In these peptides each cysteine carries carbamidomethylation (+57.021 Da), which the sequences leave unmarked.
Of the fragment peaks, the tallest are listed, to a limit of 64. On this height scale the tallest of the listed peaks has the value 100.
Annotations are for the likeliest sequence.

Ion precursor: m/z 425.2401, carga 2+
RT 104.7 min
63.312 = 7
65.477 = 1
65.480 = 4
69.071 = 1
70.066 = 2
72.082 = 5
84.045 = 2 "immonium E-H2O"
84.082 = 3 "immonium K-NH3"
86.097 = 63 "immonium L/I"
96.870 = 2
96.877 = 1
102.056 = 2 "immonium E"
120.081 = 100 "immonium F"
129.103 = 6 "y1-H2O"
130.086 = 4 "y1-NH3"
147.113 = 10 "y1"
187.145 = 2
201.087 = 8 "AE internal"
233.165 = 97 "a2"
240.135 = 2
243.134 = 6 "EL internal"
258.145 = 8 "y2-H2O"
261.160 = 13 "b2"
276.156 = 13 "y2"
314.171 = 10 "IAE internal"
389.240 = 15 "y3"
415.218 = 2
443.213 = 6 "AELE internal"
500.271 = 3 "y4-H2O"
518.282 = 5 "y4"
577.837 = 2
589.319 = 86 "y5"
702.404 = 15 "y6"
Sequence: FIAELEK
Est. probability: 0.99
Calculated monoisotopic mass: 848.4644 Da
Mass error: +1.5 ppm
Matched intensity: 94%
Bond coverage: 6 of 6
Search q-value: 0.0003
Residues the ladder does not order: none

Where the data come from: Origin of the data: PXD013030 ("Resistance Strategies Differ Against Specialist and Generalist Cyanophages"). Recorded for this sample: organism: Synechococcus; treatment: cyanophage infection. Proteolysis was carried out with trypsin. The peptide ions were fragmented by HCD; the mass spectrometer was Q Exactive.